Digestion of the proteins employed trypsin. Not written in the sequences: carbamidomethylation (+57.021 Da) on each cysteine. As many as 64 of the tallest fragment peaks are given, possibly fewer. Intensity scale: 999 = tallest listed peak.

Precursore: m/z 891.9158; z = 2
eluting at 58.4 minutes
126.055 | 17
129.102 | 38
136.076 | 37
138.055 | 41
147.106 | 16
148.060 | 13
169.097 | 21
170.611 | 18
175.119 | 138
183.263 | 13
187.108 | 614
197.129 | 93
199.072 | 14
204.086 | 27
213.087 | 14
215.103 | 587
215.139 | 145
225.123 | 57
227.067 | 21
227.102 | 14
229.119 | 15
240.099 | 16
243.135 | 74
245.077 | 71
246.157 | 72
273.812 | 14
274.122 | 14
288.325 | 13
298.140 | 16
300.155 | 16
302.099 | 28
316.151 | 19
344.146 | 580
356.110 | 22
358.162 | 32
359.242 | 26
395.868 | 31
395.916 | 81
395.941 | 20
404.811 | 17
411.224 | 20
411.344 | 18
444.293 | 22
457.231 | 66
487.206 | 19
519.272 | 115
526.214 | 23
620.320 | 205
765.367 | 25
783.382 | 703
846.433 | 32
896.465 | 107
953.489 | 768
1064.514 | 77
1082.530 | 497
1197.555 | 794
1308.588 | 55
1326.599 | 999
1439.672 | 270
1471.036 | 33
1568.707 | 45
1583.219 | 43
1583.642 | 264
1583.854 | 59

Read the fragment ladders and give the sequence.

Precursor: m/z 891.9158; charge: 2+; neutral mass: 1781.817 Da.

Reading the y ions from the C-terminus, with water plus a proton (19.018) as the start:
y1 175.119: +156.101 = R
y2 246.157: +71.038 = A
y3 359.242: +113.085 = L/I
y4 519.272: +160.030 = C(+57.02)
y5 620.320: +101.048 = T
y6 783.382: +163.062 = Y
y7 896.465: +113.083 = L/I
y8 953.489: +57.024 = G
y9 1082.530: +129.041 = E
y10 1197.555: +115.025 = D
y11 1326.599: +129.044 = E
y12 1439.672: +113.073 = L/I
MH+ minus the last y ion: 343.15 = an unresolved gap

b ions in order from the N-terminus, measured from a proton (1.007):
b2 215.103: +214.096 = maybe D + V; order not shown
b3 344.146: +129.043 = E
b4 457.231: +113.085 = L/I

Combined: [214.096]ELEDEGLYTCLAR. These steps give only the mass of each gap. Any L could be I.

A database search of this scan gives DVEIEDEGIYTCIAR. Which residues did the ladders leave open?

214.096 = DV (calculated 214.095)
The whole peptide comes to 1781.814 Da, against 1781.817 measured.

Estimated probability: 0.99
Explained peaks:
m/z 136.076: immonium Y
m/z 175.119: y1
m/z 187.108: a2
m/z 215.103: b2
m/z 215.139: internal-EI-28
m/z 225.123: internal-EI-18
m/z 227.067: internal-ED-18
m/z 229.119: internal-VE
m/z 243.135: internal-EI
m/z 245.077: internal-ED
m/z 246.157: y2
m/z 274.122: internal-CI
m/z 300.155: internal-EGI
m/z 302.099: internal-DEG
m/z 316.151: a3
m/z 344.146: b3
m/z 358.162: internal-IED
m/z 359.242: y3
m/z 457.231: b4
m/z 487.206: internal-EIED
m/z 519.272: y4
m/z 620.320: y5
m/z 765.367: y6-18
m/z 783.382: y6
m/z 896.465: y7
m/z 953.489: y8
m/z 1064.514: y9-18
m/z 1082.530: y9
m/z 1197.555: y10
m/z 1308.588: y11-18
m/z 1326.599: y11
m/z 1439.672: y12